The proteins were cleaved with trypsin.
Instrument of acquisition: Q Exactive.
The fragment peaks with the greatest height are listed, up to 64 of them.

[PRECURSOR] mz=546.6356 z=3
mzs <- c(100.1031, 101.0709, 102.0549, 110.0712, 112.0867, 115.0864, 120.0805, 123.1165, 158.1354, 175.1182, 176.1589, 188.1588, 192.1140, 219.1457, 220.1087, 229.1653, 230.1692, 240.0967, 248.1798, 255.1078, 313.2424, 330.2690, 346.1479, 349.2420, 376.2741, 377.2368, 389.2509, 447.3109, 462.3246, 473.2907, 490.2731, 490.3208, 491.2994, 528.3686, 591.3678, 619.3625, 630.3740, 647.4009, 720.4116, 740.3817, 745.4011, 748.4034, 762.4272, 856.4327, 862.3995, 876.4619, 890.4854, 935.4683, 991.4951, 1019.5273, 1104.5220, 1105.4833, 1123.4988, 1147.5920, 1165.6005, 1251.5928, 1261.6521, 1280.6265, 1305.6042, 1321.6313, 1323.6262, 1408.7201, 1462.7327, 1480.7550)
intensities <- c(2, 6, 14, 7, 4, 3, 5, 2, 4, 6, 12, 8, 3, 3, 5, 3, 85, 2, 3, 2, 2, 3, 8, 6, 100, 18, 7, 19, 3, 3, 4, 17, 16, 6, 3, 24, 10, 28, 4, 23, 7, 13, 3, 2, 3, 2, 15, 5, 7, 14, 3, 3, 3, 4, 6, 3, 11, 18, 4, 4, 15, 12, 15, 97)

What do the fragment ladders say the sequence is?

From precursor m/z 546.6356 and charge 3+, the neutral mass comes to 1636.885 Da.

The y series goes from the C-terminus, and its starting value is water plus a proton (19.018):
y1 376.2741: +357.2563 = K(+229.16)
y2 491.2994: +115.0253 = D
y3 647.4009: +156.1015 = R
y4 762.4272: +115.0263 = D
y5 890.4854: +128.0582 = Q
y6 1019.5273: +129.0419 = E
y8 1261.6521: +242.1248 = tentatively E + L/I, order unknown
What is left from the last y ion to MH+: 376.24 = F with the terminal +229.16

b ladder as read from the N-terminus, with a proton (1.007) as the base:
b1 377.2368: +376.2295 = F with the terminal +229.16
b2 490.3208: +113.0840 = L/I
b3 619.3625: +129.0417 = E
b4 748.4034: +129.0409 = E
b5 876.4619: +128.0585 = Q
b6 991.4951: +115.0332 = D
b7 1147.5920: +156.0969 = R
Beyond the last b ion, up to the whole peptide (MH+, less water): 472.29 = tentatively D + K(+229.16), order unknown

This spectrum was matched to [TMT6plex]-FIEEQDRDK[TMT6plex], which has a computed mass of 1636.883 Da. The ladders do not distinguish L from I.

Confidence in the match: secure
Assignments: 376.2741 y1, 491.2994 y2, 647.4009 y3, 762.4272 y4, 890.4854 y5, 1019.5273 y6, 1261.6521 y8, 377.2368 b1, 490.3208 b2, 619.3625 b3, 748.4034 b4, 876.4619 b5, 991.4951 b6, 1147.5920 b7, 473.2907 y2-H2O, 630.3740 y3-NH3, 745.4011 y4-NH3, 349.2420 a1, 462.3246 a2, 591.3678 a3, 720.4116 a4, 101.0709 immonium Q, 102.0549 immonium E, 112.0867 immonium R-NH3, 120.0805 immonium F, 230.1692 intact tag